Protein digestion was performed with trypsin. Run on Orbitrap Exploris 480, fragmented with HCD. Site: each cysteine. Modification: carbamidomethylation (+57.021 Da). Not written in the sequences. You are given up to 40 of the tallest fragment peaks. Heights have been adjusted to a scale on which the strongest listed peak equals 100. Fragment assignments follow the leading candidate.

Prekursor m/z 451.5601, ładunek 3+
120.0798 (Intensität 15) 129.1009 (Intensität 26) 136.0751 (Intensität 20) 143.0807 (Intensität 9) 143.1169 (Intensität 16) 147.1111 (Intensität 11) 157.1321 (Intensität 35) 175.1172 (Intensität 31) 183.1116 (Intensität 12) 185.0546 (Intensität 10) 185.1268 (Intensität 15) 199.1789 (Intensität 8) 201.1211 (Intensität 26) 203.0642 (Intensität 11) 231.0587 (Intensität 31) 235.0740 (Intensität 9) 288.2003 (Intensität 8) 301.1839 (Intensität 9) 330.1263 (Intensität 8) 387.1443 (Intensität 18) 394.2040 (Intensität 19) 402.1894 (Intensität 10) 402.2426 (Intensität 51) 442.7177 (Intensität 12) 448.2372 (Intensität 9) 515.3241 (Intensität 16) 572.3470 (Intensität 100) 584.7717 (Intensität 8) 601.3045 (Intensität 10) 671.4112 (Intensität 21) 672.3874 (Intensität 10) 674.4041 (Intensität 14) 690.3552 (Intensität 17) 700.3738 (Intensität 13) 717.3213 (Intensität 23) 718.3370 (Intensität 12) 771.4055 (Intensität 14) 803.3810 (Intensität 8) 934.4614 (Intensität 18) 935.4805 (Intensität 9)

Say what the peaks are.
147.1111 [y1 +K] | 301.1839 [y3 +GP] | 601.3045 [y5 +YH] | 700.3738 [y6 +V] | 771.4055 [y7 +A] | 934.4614 [y8 +Y] | 584.7717 [y10^2+ +SM(+15.99)] | 185.1268 [b2 +IA] | 129.1009 [y1-18] | 157.1321 [a2] | 136.0751 [imm. Y]

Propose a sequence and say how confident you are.
IASM(+15.99)YAVYHGPK, probability 0.99

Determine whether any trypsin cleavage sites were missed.
The peptide contains none.